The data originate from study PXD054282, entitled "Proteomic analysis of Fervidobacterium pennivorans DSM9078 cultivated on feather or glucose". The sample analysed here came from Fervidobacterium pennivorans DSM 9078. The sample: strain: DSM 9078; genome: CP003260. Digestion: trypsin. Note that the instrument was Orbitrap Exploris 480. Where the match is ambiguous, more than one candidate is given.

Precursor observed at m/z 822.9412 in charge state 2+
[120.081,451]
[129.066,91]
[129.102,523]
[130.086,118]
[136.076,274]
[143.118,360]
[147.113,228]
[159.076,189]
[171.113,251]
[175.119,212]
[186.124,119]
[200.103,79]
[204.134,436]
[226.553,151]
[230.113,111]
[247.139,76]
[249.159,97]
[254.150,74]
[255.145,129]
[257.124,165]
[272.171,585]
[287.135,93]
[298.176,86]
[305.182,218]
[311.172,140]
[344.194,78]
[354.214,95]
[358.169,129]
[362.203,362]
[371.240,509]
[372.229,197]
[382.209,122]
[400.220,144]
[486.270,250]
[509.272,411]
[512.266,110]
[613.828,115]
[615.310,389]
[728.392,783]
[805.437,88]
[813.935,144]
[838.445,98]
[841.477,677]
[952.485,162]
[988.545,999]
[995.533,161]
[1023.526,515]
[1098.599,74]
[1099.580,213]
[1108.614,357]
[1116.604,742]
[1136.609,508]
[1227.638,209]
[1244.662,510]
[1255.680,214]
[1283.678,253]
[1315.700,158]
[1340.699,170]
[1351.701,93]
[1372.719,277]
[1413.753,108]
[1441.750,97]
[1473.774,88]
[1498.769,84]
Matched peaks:
y(1)-H2O 129.102
b(8) 1023.526
b(9) 1136.609
immonium F 120.081
y(2) 204.134
y(5) 509.272
y(4) 362.203
a(9) 1108.614
immonium Y 136.076
b(10) 1283.678
y(1) 147.113
y(3) 305.182
a(10) 1255.680
b(11) 1340.699
b(7) 952.485
a(8) 995.533
parent-H2O²⁺ 813.935
y(2)-H2O 186.124
y(1)-NH3 130.086
b(8)²⁺ 512.266
a(12) 1413.753
b(6) 838.445
a(2) 249.159
b(12) 1441.750
y(12)-NH3 1351.701
b(13) 1498.769
y(4)-H2O 344.194
Plausible peptides:
1. YIREYLNAIFGTGK - near certain, 99%
Modified residues: none | Elemental formula: C77H117N19O21 | Theoretical neutral mass: 1643.8671 Da | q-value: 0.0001 | Source protein: CotH protein (Ferpe_1819, H9UEC7) | Residues: 513-526 | Observed mass: 1643.868 Da | Residues the ladder does not order: Y1-L6